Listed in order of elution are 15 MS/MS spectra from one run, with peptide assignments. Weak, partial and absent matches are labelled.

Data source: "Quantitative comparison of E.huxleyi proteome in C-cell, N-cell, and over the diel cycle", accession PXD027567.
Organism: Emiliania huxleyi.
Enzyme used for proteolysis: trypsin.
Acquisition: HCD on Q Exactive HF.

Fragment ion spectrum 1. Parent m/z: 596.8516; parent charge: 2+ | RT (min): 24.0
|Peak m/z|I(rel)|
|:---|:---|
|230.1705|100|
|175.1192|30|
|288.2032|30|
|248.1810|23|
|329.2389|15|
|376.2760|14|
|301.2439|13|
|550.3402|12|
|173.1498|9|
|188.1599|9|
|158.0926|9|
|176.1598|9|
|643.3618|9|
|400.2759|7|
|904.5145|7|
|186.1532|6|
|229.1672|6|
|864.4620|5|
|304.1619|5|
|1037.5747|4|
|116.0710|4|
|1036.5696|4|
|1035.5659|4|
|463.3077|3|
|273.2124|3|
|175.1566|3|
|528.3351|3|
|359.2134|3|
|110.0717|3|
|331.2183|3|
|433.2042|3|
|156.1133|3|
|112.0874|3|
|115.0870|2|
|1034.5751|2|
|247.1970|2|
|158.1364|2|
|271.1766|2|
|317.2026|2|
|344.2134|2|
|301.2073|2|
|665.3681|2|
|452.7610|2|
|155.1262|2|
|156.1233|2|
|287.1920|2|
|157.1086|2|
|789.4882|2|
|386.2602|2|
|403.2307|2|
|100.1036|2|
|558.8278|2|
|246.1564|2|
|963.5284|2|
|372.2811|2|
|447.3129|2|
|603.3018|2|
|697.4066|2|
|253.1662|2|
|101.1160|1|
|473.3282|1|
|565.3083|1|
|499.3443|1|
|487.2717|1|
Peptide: (+229.16)-VAQDSSK(+229.16)
Chance of being right: 0.85
Order taken from the database: none
Peak identities: 376.2760 y1 +K(+229.16), 463.3077 y2 +S, 550.3402 y3 +S, 665.3681 y4 +D, 864.4620 y6 +AQ, 329.2389 b1 +(+229.16)-V, 400.2759 b2 +A, 528.3351 b3 +Q, 643.3618 b4 +D, 301.2439 a1, 372.2811 a2, 230.1705 cleaved tag

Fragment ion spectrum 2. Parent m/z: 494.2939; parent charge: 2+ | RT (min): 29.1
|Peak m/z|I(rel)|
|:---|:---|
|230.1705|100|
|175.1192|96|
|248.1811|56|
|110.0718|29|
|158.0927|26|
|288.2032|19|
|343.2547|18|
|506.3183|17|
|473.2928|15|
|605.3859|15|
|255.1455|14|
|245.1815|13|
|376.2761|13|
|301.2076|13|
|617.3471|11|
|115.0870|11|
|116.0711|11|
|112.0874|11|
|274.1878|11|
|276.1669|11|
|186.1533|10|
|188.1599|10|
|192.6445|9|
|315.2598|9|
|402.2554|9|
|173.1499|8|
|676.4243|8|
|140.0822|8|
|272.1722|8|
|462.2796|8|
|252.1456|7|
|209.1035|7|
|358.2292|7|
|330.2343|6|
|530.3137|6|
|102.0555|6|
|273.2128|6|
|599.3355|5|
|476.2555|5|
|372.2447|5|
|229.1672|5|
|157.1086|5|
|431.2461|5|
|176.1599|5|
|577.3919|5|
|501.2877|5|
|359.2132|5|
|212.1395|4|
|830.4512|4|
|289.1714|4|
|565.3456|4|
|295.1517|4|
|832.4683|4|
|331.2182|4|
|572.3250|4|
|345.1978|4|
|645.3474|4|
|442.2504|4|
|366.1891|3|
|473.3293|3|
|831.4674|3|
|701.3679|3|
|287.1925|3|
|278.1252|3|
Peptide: (+229.16)-GGSVSVPR
Chance of being right: 0.80
Peak identities: 175.1192 y1 +R, 272.1722 y2 +P, 287.1925 b1 +(+229.16)-G, 431.2461 b3 +GS, 530.3137 b4 +V, 617.3471 b5 +S, 157.1086 y1-18, 158.0927 y1-17, 255.1455 y2-17, 599.3355 b5-18, 112.0874 imm R-17, 230.1705 cleaved tag

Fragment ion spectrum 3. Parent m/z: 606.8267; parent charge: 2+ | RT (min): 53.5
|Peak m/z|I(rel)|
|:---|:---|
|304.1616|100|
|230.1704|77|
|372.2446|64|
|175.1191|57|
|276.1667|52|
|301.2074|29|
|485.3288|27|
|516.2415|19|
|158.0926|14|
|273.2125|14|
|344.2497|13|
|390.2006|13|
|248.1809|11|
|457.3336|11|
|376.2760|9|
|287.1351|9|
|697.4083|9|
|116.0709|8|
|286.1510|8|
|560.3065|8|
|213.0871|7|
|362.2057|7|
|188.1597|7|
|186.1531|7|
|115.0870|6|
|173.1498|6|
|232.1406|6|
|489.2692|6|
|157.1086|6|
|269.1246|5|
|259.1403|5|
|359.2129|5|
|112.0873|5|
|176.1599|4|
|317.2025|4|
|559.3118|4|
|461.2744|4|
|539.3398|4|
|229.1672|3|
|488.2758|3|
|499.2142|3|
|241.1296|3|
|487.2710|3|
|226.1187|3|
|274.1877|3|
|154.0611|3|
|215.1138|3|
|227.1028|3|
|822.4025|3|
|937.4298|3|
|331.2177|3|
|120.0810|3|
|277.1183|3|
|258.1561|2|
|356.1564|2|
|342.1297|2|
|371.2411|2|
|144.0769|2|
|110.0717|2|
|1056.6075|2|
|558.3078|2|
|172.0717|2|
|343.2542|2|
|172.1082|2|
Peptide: (+229.16)-AAIPDPDER
Chance of being right: 0.80
Peak identities: 175.1191 y1 +R, 304.1616 y2 +E, 516.2415 y4 +PD, 301.2074 b1 +(+229.16)-A, 372.2446 b2 +A, 485.3288 b3 +I, 697.4083 b5 +PD, 157.1086 y1-18, 158.0926 y1-17, 286.1510 y2-18, 287.1351 y2-17, 499.2142 y4-17, 273.2125 a1, 344.2497 a2, 457.3336 a3, 213.0871 internal PD, 342.1297 internal PDE, 112.0873 imm R-17, 230.1704 cleaved tag

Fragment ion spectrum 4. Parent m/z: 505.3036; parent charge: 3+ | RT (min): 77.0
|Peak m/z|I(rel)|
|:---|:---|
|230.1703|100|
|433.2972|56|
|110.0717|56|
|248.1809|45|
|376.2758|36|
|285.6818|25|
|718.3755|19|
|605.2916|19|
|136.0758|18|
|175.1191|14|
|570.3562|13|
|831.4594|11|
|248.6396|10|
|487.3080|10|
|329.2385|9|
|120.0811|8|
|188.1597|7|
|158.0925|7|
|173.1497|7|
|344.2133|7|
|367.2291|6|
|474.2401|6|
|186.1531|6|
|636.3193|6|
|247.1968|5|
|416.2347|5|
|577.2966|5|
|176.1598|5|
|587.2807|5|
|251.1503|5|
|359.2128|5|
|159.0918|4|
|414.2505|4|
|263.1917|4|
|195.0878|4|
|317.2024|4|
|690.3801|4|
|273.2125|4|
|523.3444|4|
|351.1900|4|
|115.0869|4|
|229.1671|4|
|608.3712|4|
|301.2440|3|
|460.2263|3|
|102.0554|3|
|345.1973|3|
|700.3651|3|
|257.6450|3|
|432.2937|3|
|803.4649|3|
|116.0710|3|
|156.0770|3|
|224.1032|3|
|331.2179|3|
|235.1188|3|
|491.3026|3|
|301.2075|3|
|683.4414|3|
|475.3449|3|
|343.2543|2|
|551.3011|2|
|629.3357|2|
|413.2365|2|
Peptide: (+229.16)-NC(+57.02)TLLLHGK(+229.16)
Chance of being right: 0.95
Order taken from the database: C2-T3
Peak identities: 376.2758 y1 +K(+229.16), 433.2972 y2 +G, 570.3562 y3 +H, 285.6818 y3^2+, 683.4414 y4 +L, 344.2133 b1 +(+229.16)-N, 605.2916 b3 +C(+57.02)T, 718.3755 b4 +L, 831.4594 b5 +L, 587.2807 b3-18, 700.3651 b4-18, 577.2966 a3, 690.3801 a4, 803.4649 a5, 195.0878 internal HG, 251.1503 internal LH, 110.0717 imm H, 230.1703 cleaved tag

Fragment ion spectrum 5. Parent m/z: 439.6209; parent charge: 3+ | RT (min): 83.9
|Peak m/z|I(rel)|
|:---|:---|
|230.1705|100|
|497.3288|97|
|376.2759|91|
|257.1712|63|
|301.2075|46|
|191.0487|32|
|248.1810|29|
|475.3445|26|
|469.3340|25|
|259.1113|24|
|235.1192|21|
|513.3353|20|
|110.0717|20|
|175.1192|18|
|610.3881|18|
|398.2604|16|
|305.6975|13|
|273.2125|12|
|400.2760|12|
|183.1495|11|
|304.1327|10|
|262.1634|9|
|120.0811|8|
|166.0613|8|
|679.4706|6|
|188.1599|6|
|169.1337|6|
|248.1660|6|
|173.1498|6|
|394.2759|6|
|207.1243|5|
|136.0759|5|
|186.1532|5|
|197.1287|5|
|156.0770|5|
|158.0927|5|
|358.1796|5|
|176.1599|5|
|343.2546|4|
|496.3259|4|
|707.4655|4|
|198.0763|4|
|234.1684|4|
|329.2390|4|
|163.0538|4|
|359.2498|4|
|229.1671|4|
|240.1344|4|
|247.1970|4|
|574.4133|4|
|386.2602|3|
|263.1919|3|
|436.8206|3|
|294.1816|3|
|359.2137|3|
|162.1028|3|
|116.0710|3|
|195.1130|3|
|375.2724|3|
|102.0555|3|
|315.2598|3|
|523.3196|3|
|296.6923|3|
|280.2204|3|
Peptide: (+229.16)-APVPLPHK(+229.16)
Chance of being right: 0.75
Peak identities: 376.2759 y1 +K(+229.16), 513.3353 y2 +H, 257.1712 y2^2+, 610.3881 y3 +P, 305.6975 y3^2+, 301.2075 b1 +(+229.16)-A, 398.2604 b2 +P, 497.3288 b3 +V, 707.4655 b5 +PL, 359.2498 y1-17, 273.2125 a1, 469.3340 a3, 679.4706 a5, 169.1337 internal PV-28, 197.1287 internal PV, 207.1243 internal PH-28, 235.1192 internal PH, 294.1816 internal PVP, 110.0717 imm H, 230.1705 cleaved tag

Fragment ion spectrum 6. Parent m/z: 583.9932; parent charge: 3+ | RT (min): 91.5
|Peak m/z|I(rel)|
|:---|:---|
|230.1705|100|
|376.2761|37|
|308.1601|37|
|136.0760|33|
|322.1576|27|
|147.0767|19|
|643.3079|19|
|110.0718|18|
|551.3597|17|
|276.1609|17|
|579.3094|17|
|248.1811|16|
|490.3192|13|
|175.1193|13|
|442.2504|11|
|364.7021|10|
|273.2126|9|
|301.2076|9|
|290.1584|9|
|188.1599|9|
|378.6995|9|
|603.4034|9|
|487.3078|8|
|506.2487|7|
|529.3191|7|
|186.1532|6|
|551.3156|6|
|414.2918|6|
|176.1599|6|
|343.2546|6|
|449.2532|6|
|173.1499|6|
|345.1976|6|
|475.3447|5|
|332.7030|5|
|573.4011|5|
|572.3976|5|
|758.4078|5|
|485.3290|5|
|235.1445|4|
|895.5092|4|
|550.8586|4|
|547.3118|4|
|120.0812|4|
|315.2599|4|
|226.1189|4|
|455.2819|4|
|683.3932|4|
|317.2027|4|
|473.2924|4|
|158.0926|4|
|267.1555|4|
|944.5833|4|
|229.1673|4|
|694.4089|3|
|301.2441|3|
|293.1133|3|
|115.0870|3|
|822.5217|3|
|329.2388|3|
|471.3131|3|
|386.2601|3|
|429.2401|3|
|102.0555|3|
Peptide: (+229.16)-M(+15.99)EHIVYELNK(+229.16)
Chance of being right: 0.90
Order taken from the database: M1-E2, Y6-E7
Peak identities: 376.2761 y1 +K(+229.16), 490.3192 y2 +N, 603.4034 y3 +L, 895.5092 y5 +YE, 506.2487 b2 +(+229.16)-M(+15.99)E, 643.3079 b3 +H, 322.1576 b3^2+, 378.6995 b4^2+ +I, 473.2924 y2-17, 442.2504 b2-64, 579.3094 b3-64, 102.0555 imm E, 110.0718 imm H, 136.0760 imm Y, 230.1705 cleaved tag

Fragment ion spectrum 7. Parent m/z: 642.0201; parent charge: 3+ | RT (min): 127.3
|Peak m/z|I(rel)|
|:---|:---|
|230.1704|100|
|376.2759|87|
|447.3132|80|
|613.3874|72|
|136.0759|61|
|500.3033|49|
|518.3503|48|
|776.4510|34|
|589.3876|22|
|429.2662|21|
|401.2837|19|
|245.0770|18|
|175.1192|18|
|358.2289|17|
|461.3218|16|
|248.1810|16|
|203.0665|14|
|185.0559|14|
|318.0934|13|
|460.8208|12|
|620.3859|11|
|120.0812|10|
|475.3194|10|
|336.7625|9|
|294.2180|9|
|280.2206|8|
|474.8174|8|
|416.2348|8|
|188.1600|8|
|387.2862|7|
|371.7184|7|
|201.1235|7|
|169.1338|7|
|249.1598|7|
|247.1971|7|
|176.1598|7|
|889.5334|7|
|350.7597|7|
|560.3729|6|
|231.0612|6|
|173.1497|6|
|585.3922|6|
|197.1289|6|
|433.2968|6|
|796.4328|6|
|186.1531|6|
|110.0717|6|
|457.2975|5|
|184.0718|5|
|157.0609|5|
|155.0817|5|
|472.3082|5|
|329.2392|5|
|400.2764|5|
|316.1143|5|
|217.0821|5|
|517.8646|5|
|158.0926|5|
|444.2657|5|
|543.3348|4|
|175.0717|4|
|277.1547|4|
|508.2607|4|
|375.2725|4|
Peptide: (+229.16)-QAALYLSDDEAAAK(+229.16)
Chance of being right: 0.99
Order taken from the database: S7-E10
Peak identities: 376.2759 y1 +K(+229.16), 447.3132 y2 +A, 518.3503 y3 +A, 589.3876 y4 +A, 358.2289 b1 +(+229.16)-Q, 429.2662 b2 +A, 500.3033 b3 +A, 613.3874 b4 +L, 776.4510 b5 +Y, 889.5334 b6 +L, 472.3082 a3, 585.3922 a4, 175.0717 internal SD-28, 185.0559 internal SD-18, 201.1235 internal LS, 203.0665 internal SD, 217.0821 internal DE-28, 231.0612 internal DD, 245.0770 internal DE, 249.1598 internal LY-28, 277.1547 internal LY, 316.1143 internal DEA, 318.0934 internal SDD, 136.0759 imm Y, 230.1704 cleaved tag

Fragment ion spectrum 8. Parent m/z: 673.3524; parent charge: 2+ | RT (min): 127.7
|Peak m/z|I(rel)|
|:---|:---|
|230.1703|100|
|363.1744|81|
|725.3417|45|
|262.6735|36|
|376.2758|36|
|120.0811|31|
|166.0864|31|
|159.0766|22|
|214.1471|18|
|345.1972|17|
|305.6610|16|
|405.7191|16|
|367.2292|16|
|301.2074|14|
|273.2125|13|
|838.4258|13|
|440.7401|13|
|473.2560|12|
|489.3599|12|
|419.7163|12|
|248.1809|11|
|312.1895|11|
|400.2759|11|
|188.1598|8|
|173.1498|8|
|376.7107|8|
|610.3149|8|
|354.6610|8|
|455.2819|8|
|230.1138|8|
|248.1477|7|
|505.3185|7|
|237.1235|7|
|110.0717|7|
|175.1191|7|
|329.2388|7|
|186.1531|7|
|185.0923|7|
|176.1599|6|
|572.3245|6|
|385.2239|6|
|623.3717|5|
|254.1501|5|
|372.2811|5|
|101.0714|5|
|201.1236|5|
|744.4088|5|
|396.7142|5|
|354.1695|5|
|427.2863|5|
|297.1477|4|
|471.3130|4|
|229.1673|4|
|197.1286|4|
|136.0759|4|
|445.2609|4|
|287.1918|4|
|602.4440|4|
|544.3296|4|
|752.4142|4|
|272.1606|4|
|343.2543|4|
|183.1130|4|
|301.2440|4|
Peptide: no confident match

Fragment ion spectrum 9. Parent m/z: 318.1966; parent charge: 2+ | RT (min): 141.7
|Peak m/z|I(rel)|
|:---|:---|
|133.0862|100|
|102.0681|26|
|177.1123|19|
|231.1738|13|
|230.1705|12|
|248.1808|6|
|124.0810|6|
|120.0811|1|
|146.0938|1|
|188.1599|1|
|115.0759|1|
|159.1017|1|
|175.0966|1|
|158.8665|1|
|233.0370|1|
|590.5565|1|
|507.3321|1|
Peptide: no peptide assigned

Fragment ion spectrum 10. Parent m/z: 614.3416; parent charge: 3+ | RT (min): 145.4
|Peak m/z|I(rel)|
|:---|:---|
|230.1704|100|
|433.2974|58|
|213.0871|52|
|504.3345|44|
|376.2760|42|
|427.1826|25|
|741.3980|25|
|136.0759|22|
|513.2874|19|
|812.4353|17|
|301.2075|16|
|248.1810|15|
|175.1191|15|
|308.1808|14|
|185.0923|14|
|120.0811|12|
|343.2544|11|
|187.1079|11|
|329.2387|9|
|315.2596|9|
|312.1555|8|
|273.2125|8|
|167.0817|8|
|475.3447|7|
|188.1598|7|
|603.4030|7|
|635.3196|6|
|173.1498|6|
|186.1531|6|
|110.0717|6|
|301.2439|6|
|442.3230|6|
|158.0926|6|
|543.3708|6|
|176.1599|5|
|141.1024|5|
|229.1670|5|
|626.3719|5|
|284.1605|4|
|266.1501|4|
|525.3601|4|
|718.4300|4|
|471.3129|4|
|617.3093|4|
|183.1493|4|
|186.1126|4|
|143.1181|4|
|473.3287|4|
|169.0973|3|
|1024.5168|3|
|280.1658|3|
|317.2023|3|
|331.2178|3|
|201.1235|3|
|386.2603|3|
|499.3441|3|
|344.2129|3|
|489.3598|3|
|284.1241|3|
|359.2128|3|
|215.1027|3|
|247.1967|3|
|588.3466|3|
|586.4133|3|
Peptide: (+229.16)-APDIDAPDVDVAGK(+229.16)
Chance of being right: 0.99
Order taken from the database: P2-D3, P7-D8
Peak identities: 376.2760 y1 +K(+229.16), 433.2974 y2 +G, 504.3345 y3 +A, 603.4030 y4 +V, 718.4300 y5 +D, 301.2075 b1 +(+229.16)-A, 513.2874 b3 +PD, 626.3719 b4 +I, 741.3980 b5 +D, 812.4353 b6 +A, 1024.5168 b8 +PD, 273.2125 a1, 284.1241 internal DAP, 312.1555 internal PDV, 427.1826 internal PDVD, 230.1704 cleaved tag

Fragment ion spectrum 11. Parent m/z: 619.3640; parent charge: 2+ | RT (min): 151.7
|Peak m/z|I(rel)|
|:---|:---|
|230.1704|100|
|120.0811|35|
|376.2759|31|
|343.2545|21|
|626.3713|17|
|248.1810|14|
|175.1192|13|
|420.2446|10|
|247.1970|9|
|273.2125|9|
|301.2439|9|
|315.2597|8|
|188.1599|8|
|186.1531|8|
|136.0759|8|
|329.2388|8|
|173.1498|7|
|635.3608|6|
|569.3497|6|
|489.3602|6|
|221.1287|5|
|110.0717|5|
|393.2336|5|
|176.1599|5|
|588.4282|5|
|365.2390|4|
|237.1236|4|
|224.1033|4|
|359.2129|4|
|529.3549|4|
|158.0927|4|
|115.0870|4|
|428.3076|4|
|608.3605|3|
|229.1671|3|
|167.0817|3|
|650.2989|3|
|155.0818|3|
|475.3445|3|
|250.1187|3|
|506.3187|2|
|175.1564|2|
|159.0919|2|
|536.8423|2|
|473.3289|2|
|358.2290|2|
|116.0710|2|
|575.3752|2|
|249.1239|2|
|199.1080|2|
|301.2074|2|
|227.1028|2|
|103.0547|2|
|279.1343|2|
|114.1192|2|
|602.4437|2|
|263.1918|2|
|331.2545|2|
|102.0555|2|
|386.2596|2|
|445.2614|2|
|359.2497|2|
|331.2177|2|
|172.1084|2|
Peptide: unknown

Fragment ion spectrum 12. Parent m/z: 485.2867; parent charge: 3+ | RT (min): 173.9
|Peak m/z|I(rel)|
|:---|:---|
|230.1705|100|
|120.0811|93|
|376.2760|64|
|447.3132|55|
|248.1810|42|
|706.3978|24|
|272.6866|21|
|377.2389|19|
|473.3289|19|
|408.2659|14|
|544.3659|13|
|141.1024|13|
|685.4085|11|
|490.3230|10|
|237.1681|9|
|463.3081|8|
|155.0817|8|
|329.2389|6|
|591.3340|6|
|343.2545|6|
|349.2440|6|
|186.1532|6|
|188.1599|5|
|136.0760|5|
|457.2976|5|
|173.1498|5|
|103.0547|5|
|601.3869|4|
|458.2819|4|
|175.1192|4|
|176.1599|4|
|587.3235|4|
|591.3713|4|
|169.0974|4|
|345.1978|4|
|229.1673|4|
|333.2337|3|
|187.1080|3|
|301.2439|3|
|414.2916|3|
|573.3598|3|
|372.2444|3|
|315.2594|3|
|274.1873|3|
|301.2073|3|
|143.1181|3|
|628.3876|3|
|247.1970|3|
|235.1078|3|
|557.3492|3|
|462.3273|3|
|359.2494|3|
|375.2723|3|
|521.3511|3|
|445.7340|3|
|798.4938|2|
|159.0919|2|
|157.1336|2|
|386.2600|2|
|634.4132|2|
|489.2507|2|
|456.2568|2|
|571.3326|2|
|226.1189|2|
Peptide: (+229.16)-FLTDFGPAK(+229.16)
Chance of being right: 0.98
Order taken from the database: none
Peak identities: 376.2760 y1 +K(+229.16), 447.3132 y2 +A, 544.3659 y3 +P, 272.6866 y3^2+, 601.3869 y4 +G, 377.2389 b1 +(+229.16)-F, 490.3230 b2 +L, 591.3713 b3 +T, 706.3978 b4 +D, 359.2494 y1-17, 573.3598 b3-18, 349.2440 a1, 462.3273 a2, 141.1024 internal PA-28, 155.0817 internal GP, 169.0974 internal PA, 226.1189 internal GPA, 120.0811 imm F, 230.1705 cleaved tag

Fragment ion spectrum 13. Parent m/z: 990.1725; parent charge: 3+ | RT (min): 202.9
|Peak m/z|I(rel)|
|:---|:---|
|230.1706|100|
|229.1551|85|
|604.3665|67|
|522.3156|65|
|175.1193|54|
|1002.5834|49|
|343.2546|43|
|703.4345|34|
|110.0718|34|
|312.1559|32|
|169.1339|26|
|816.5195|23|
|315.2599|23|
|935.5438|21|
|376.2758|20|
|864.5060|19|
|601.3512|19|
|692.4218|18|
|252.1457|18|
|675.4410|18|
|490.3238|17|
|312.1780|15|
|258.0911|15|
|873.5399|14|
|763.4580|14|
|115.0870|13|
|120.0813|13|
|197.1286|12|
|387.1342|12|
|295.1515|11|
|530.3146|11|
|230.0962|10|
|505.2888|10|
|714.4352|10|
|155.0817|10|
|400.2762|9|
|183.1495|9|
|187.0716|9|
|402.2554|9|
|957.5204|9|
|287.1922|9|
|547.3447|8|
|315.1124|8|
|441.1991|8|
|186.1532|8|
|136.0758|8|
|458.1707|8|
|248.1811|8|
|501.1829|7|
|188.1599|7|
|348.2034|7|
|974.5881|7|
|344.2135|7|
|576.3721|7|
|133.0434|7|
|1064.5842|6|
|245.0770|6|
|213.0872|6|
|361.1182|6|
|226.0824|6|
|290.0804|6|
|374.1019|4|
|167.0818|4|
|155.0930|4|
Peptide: no peptide assigned
A peptide near this m/z would explain some peaks: (+229.16)-IFNVLGEPVDEM(+15.99)GPC(+57.02)EATAGLPIHR (3+, m/z 989.84): 175.1193 y1, 312.1780 y2, 490.3238 b2, 522.3156 y4, 604.3665 b3, 692.4218 y6, 703.4345 b4, 763.4580 y7, 816.5195 b5, 864.5060 y8, 873.5399 b6, 935.5438 y9, 1002.5834 b7, 1064.5842 y10

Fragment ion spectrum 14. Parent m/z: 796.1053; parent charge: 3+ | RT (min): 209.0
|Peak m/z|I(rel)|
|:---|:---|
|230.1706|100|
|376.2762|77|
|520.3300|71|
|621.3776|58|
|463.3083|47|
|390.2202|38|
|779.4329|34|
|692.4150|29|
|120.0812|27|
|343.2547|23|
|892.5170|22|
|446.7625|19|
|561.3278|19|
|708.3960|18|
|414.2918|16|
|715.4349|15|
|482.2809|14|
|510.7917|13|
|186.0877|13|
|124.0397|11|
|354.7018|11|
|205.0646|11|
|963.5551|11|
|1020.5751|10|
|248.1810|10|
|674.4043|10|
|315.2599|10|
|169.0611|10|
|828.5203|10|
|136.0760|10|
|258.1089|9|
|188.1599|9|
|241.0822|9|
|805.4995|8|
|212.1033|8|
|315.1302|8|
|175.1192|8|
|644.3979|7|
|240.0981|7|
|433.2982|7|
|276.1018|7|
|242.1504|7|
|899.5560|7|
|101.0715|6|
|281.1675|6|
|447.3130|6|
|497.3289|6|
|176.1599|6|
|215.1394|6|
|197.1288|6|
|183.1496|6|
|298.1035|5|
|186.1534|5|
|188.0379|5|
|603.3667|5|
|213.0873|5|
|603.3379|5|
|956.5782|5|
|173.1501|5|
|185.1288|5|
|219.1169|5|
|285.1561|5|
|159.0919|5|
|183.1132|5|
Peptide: no confident match
A peptide near this m/z would explain some peaks: (+229.16)-LAM(+15.99)FAIAGM(+15.99)VGQELATGSK(+229.16) (3+, m/z 795.77): 376.2762 y1, 414.2918 b2, 463.3083 y2, 520.3300 y3, 561.3278 b3, 621.3776 y4, 692.4150 y5, 708.3960 b4, 779.4329 b5, 805.4995 y6, 892.5170 b6, 963.5551 b7, 1020.5751 b8

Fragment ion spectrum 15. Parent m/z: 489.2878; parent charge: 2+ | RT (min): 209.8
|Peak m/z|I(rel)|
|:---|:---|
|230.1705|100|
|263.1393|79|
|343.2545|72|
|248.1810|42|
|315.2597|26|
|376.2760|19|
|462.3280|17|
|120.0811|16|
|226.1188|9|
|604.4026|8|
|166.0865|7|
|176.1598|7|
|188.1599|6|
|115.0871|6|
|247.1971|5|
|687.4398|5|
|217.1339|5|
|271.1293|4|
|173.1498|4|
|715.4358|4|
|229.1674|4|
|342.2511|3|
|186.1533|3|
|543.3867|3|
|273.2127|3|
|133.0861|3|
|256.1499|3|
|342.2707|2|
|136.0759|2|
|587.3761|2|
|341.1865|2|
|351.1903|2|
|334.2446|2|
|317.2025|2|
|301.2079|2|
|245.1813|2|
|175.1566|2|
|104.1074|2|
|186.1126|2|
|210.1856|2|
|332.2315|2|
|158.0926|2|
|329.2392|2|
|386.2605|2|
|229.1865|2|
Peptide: no confident match